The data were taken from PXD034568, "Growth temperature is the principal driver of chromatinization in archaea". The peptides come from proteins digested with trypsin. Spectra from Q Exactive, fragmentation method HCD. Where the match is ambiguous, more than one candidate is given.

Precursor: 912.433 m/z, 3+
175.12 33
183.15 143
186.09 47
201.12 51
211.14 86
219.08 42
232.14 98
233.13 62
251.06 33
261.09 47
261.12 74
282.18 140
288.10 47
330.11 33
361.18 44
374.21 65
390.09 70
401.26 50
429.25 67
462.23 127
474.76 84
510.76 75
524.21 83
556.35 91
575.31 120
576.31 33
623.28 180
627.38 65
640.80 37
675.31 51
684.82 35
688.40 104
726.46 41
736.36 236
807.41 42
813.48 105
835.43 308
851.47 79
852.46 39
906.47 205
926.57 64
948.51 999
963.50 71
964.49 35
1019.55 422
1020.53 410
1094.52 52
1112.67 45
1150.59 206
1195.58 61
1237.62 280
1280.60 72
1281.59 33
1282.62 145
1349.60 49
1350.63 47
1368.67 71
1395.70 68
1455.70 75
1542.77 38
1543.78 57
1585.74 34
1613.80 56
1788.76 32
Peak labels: nothing assigned
Rank 1: no peptide assigned
Observed mass: 2734.277 Da